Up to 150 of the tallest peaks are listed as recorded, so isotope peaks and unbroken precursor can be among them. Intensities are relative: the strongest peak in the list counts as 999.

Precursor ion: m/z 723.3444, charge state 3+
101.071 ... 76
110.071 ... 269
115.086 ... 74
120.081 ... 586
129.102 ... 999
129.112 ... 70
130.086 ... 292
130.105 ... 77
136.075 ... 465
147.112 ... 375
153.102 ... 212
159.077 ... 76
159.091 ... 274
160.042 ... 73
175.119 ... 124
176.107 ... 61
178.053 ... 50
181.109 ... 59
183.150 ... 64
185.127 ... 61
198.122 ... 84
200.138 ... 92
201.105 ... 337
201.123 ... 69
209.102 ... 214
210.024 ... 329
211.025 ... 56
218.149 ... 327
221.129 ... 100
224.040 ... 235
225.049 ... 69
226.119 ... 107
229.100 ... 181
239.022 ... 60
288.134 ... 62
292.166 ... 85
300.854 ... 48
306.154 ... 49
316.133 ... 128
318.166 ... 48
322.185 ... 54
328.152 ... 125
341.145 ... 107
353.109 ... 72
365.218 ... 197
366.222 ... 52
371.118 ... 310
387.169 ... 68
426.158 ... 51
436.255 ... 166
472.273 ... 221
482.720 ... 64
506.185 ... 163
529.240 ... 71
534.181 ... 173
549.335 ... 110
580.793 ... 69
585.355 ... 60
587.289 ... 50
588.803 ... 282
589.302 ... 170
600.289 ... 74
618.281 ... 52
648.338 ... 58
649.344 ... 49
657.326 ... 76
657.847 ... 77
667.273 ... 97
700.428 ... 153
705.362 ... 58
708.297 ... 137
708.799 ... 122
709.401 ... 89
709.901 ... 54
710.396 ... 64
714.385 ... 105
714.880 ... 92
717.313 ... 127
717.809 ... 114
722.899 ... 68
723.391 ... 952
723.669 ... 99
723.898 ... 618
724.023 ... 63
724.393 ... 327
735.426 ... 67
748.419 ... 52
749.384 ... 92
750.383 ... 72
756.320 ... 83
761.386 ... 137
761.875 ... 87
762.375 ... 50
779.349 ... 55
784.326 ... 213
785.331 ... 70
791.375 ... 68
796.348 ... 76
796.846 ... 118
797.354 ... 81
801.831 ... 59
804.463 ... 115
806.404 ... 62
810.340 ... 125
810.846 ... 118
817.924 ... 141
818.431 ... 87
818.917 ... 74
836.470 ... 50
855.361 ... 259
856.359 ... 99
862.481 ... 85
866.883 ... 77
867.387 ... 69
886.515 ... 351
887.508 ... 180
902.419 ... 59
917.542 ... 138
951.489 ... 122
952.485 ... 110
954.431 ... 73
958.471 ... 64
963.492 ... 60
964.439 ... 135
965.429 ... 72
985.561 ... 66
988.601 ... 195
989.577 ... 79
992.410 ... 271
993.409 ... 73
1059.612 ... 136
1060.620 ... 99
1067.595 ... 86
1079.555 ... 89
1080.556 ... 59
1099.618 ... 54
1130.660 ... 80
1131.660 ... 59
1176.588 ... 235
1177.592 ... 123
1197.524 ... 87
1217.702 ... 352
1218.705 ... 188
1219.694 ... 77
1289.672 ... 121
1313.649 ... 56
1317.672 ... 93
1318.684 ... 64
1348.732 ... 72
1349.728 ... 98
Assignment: [Gln->pyro-Glu]-QGSDYLHAHPQDTWLAFAK
Assignment confidence: almost certain, 99%
Modifications: cyclisation to pyroglutamate on the N-terminus | Molecular formula: C100H138N26O29 | Calculated mass: 2167.0123 Da | Precursor error: -0.4 ppm | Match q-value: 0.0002 | Precursor neutral mass: 2167.011 Da | Order taken from the database: Q1-D4
Identified fragments:
y1: 147.112
y2: 218.149
y3: 365.218
y4: 436.255
y5: 549.335
y6: 735.426
y7: 836.470
y8: 951.489
y9: 1079.555
y10: 1176.588
y10++: 588.803
y11: 1313.649
y11++: 657.326
y13++: 761.386
y14++: 817.924
b4: 371.118
b5: 534.181
b7: 784.326
b8: 855.361
b9: 992.410
b13++: 717.313
b14++: 810.340
b15++: 866.883
b16++: 902.419
y1-H2O: 129.102
y1-NH3: 130.086
y2-H2O: 200.138
y2-NH3: 201.123
y11-H2O++: 648.338
b4-H2O: 353.109
b13-H2O++: 708.297
b14-NH3++: 801.831
a5: 506.185
internal HA-CO: 181.109
internal LA: 185.127
internal PQ-CO: 198.122
internal HA: 209.102
internal PQ: 226.119
internal TW: 288.134
internal AHP: 306.154
internal LHA: 322.185
internal PQD: 341.145
internal DYLH: 529.240
immonium Q: 101.071
immonium H: 110.071
immonium F: 120.081
immonium Y: 136.075
immonium W: 159.091
y1-H2O isotope: 130.105
y3 isotope: 366.222
y10++ isotope: 589.302
b13-H2O++ isotope: 708.799
b13++ isotope: 717.809
b7 isotope: 785.331
b14++ isotope: 810.846
y14++ isotope: 818.431
b8 isotope: 856.359
b15++ isotope: 867.387
y8 isotope: 952.485
b9 isotope: 993.409
y9 isotope: 1080.556
y10 isotope: 1177.592

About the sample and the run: The digestion used trypsin. Acquired on Q Exactive HF.